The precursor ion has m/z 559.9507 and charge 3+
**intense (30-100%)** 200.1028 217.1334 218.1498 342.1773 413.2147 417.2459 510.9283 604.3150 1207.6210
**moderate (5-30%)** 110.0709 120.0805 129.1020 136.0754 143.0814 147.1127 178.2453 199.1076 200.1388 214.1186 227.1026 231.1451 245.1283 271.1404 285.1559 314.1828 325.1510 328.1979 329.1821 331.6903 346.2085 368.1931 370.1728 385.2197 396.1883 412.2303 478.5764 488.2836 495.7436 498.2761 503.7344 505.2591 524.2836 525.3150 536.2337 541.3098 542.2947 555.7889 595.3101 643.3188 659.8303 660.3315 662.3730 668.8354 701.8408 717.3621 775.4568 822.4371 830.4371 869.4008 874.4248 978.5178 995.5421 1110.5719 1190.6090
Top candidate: FPPEPN[+0.9840]GYLHIGHAK
ID confidence: 0.99
Could also be: none close
Molecular formula: C79H112N20O21; Theoretical neutral mass: 1676.8311 Da; Bonds covered: 12 of 14; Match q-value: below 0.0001; Precursor neutral mass: 1676.830 Da
Peak identities:
110.0709: immonium H
120.0805: immonium F
129.1020: y1-H2O
136.0754: immonium Y
147.1127: y1
199.1076: internal-PE-CO
200.1388: y2-H2O
217.1334: a2
218.1498: y2
227.1026: internal-PE
245.1283: b2
314.1828: a3
331.6903: y6++
342.1773: b3
412.2303: y4
478.5764: y13+++
498.2761: y9++
510.9283: y14+++
525.3150: y5
536.2337: internal-PPEPN[+0.9840]
555.7889: y10++
604.3150: y11++
659.8303: y12-H2O++
660.3315: y12-H2O++ isotope
662.3730: y6
668.8354: y12++
717.3621: y13++
775.4568: y7
978.5178: y9-NH3
995.5421: y9
1110.5719: y10
1207.6210: y11

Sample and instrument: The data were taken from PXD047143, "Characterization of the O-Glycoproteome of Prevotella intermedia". Source species: Prevotella intermedia ATCC 25611 = DSM 20706. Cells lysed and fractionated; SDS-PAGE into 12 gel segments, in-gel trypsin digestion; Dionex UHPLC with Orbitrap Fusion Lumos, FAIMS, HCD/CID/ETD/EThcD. Experimental condition: strain: ATCC 25611. Enzyme used for proteolysis: trypsin. Instrument for these spectra: Orbitrap Fusion Lumos.